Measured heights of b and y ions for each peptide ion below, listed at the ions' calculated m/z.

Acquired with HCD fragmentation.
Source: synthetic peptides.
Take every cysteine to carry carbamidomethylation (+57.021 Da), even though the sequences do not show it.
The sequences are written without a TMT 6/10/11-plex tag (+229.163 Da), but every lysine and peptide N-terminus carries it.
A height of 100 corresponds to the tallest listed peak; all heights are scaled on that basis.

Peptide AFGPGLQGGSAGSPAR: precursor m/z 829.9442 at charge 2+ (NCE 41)
[175.119 43] = y1
[246.156 3] = y2
[301.207 100] = b1
[343.209 21] = y3
[430.241 6] = y4
[448.276 45] = b2
[487.262 10] = y5
[505.297 38] = b3
[558.299 10] = y6
[602.350 3] = b4
[645.331 4] = y7
[659.371 42] = b5
[702.353 7] = y8
[759.374 26] = y9
[772.456 22] = b6
[887.433 15] = y10
[900.514 11] = b7
[957.536 4] = b8
[1000.517 6] = y11
[1014.557 4] = b9
[1057.538 9] = y12
[1101.589 4] = b10
[1154.591 19] = y13
[1172.626 2] = b11
[1211.613 25] = y14
[1229.648 3] = b12
[1316.680 2] = b13
[1358.681 16] = y15

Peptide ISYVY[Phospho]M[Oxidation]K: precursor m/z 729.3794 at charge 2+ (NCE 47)
[343.254 99] = b1
[376.276 50] = y1
[430.286 100] = b2
[593.350 77] = b3
[692.418 42] = b4
[935.448 7] = b5

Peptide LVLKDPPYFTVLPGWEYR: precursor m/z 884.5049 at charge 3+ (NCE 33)
[338.182 3] = y2
[343.254 2] = b1
[442.323 1] = b2
[456.836 2] = b4(2+)
[514.349 100] = b5(2+)
[562.876 2] = b6(2+)
[692.934 2] = b8(2+)
[766.468 1] = b9(2+)
[807.378 4] = y6
[812.912 2] = y13(2+)
[816.992 2] = b10(2+)
[866.526 2] = b11(2+)
[920.462 1] = y7
[923.068 1] = b12(2+)
[1027.692 3] = b5
[1624.816 6] = y13

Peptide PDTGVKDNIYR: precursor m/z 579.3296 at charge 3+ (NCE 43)
[175.119 100] = y1
[338.182 16] = y2
[442.250 62] = b2
[451.266 9] = y3
[519.301 4] = y6(2+)
[528.826 13] = b6(2+)
[543.298 12] = b3
[565.309 98] = y4
[568.835 3] = y7(2+)
[586.340 63] = b7(2+)
[597.346 7] = y8(2+)
[600.319 28] = b4
[643.361 59] = b8(2+)
[647.869 37] = y9(2+)
[680.336 10] = y5
[699.387 12] = b5
[699.903 4] = b9(2+)
[705.383 3] = y10(2+)
[781.435 12] = b10(2+)
[1037.594 3] = y6
[1409.759 3] = y10